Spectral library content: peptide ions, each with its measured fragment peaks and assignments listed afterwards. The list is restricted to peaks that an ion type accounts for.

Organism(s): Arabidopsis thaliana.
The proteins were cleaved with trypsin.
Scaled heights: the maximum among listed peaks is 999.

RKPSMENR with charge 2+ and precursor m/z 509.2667
175.120  151 y1
226.158  18 int(KP)
268.179  119 b2-17
272.138  31 y2-17
285.205  35 b2
289.163  422 y2
500.756  999 precursor-17^2+
600.328  21 b5
701.381  85 a6
729.374  352 b6
733.333  388 y6
826.394  25 b7-17
843.419  128 b7
861.432  290 y7
ID confidence: secure

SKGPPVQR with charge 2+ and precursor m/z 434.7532
175.119  41 y1
198.123  33 b2-18
199.107  20 b2-17
216.135  125 b2
228.134  36 int(VQ)
273.156  28 b3
298.679  107 y5^2+
391.239  60 y7^2+
482.269  13 y4-17
499.299  124 y4
596.351  169 y5
636.346  46 y6-17
653.371  999 y6
ID confidence: secure

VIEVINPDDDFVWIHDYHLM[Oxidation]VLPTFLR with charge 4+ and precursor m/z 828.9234
175.118  55 y1
185.166  471 a2
201.123  159 int(EV-28)
211.108  60 int(EV-18)
213.160  381 b2
228.134  108 int(IN)
229.118  148 int(EV)
243.134  79 int(IE)
327.201  43 int(VIN)
328.113  51 int(PDD)
342.202  484 b3
413.276  45 a4
441.270  206 b4
443.140  98 int(PDDD)
590.206  75 int(PDDDF)
633.371  223 y5
689.279  66 int(PDDDFV)
703.386  200 y11^2+
746.455  91 y6
760.900  86 y12^2+
845.521  61 y7
882.433  999 y21^3+
885.968  117 y14^2+
886.474  145 y14^2+ isotope
920.450  404 y22^3+
947.013  111 y15-64^2+
979.008  582 y15^2+
992.554  74 y8
1028.537  200 y16^2+
1095.514  329 b18-18^2+
1105.638  75 y9
1152.060  125 b19-18^2+
1159.589  94 y18^2+
1217.100  136 y19^2+
1275.123  67 b21-18^2+
1291.141  226 y21-64^2+
1323.145  703 y21^2+
1380.163  177 y22^2+
1405.754  84 y11
1657.855  93 y13
ID confidence: secure

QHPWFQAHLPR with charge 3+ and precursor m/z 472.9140
158.093  63 y1-17
159.091  114 immonium W
175.119  200 y1
248.114  373 b2-18
249.098  918 b2-17
255.144  126 y2-17
256.145  351 int(PW-28)
266.124  148 b2
272.174  415 y2
284.139  423 int(PW)
385.257  343 y3
431.210  123 int(PWF)
466.906  112 precursor-18^3+
467.239  179 precursor-17^3+
519.269  93 y8-17^2+
522.312  393 y4
527.781  354 y8^2+
531.243  88 b4-18
576.309  906 y9^2+
593.349  552 y5
704.385  135 y6-17
721.411  366 y6
868.478  999 y7
1054.553  381 y8
ID confidence: secure

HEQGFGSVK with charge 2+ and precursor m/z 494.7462
147.113  999 y1
186.087  298 int(QG)
239.114  353 a2
246.181  245 y2
267.108  579 b2
363.151  85 b7-18^2+
377.156  272 b3-18
485.743  149 precursor-18^2+
594.327  211 y6
599.256  93 b5
656.277  104 b6
705.363  275 y7-17
722.380  324 y7
725.298  415 b7-18
743.311  400 b7
833.420  118 y8-18
842.375  133 b8
851.428  749 y8
ID confidence: secure

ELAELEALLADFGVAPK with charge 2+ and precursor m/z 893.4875
147.112  82 y1
185.127  55 int(LA)
201.086  369 int(AE)
215.138  341 a2
225.123  97 b2-18
226.154  68 y2-18
243.133  430 b2
244.164  562 y2
268.164  103 int(VAP)
296.159  231 b3-18
314.170  568 b3
315.202  412 y3
354.164  79 int(ELE-18)
372.175  109 int(ELE)
414.270  61 y4
415.216  68 a4
425.200  332 b4-18
427.253  124 int(LAEL)
443.211  448 b4
471.290  160 y5
528.300  105 a5
538.284  160 b5-18
556.295  237 b5
618.358  339 y6
657.338  39 a6
667.327  129 b6-18
685.336  146 b6
728.375  49 a7
733.384  357 y7
738.362  133 b7-18
756.373  326 b7
804.420  901 y8
851.444  62 b8-18
869.456  249 b8
917.504  999 y9
982.538  82 b9
1030.586  676 y10
1101.623  890 y11
1212.659  90 y12-18
1230.668  960 y12
1343.750  558 y13
1472.790  253 y14
1543.828  174 y15
ID confidence: secure